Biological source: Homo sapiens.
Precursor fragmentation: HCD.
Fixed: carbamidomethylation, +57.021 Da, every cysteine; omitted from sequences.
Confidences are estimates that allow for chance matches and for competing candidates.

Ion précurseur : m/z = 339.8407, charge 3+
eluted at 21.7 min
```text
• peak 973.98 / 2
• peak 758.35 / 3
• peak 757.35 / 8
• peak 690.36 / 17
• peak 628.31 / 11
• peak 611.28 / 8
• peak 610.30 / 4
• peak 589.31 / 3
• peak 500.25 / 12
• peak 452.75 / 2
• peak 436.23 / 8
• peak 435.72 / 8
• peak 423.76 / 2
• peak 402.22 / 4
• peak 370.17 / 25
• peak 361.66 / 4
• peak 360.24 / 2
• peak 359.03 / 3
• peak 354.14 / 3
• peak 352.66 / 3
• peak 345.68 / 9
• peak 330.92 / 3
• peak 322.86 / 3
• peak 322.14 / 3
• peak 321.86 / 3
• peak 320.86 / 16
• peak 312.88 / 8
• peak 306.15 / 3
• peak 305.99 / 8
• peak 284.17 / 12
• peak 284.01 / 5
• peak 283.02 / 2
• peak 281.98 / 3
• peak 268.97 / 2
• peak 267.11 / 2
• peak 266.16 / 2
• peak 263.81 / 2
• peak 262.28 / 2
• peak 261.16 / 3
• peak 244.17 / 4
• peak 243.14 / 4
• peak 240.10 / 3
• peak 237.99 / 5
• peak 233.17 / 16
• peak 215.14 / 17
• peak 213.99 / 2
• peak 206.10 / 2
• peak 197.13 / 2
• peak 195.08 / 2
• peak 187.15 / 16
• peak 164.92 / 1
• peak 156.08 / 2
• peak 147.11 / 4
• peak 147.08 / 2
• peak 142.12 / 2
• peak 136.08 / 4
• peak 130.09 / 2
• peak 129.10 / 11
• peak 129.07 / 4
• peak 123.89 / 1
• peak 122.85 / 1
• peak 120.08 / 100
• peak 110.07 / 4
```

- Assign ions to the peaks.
  y1 +K = 147.11, y2 +H = 284.17, y4 +SE = 500.25, y5 +Q = 628.31, y6 +E = 757.35, y7++ +L = 435.72, b2 +FL = 261.16, y1-H2O = 129.10, y1-NH3 = 130.09, y2-H2O = 266.16, y5-H2O = 610.30, y5-NH3 = 611.28, y5-NH3++ = 306.15, y6-H2O++ = 370.17, a2 = 233.17, internal LE-CO = 215.14, internal LE = 243.14, internal SEH = 354.14, imm H = 110.07, imm F = 120.08

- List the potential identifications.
  * FLEQSEHK (confidence 99%)

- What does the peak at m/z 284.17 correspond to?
  The peak at m/z 284.17 is the ion y2, which here means the last 2 residues (HK), charge 1+.

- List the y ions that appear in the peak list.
  y1, y2, y4, y5, y6 and y7.